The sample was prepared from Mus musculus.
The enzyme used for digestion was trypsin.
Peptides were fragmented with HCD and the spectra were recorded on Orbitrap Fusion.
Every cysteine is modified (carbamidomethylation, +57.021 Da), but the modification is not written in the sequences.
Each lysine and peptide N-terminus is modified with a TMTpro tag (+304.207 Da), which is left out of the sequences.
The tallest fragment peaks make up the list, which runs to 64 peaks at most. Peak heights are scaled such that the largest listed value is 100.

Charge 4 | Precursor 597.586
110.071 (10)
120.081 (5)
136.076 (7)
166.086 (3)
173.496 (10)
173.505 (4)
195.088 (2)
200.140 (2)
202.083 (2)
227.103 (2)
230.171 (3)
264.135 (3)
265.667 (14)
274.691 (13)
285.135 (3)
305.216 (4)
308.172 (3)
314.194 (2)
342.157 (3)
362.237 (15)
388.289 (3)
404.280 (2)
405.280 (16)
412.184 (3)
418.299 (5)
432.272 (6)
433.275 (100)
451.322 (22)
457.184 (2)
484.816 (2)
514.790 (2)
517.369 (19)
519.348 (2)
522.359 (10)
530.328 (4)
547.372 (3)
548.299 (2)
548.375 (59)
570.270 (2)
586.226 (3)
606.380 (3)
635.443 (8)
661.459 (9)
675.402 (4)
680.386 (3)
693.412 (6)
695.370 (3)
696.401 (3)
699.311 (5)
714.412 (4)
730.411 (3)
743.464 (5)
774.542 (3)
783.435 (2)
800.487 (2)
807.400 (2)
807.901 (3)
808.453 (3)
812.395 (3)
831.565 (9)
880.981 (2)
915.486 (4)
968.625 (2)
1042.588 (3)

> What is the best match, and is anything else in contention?
GAPPSSNIEDFHGLLPK - 99%

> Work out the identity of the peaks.
| m/z | ion |
|---|---|
| 110.071 | imm H |
| 120.081 | imm F |
| 195.088 | HG internal |
| 202.083 | SN internal |
| 274.691 | y2++ |
| 285.135 | FH internal |
| 305.216 | cleaved tag |
| 308.172 | HGL internal |
| 342.157 | FHG internal |
| 362.237 | b1 |
| 405.280 | a2 |
| 433.275 | b2 |
| 451.322 | y1 |
| 457.184 | DFHG internal |
| 484.816 | y6++ |
| 530.328 | b3 |
| 548.375 | y2 |
| 661.459 | y3 |
| 680.386 | y9++ |
| 696.401 | b5-H2O |
| 714.412 | b5 |
| 774.542 | y4 |
| 783.435 | b6-H2O |
| 807.400 | b13++ |
| 807.901 | b13++ 13C |
| 831.565 | y5 |
| 880.981 | y13++ |
| 915.486 | b7 |
| 968.625 | y6 |

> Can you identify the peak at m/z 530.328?
Peak m/z 530.328 -> b3: the first 3 residues (GAP), charge 1+.

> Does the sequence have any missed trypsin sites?
None were missed.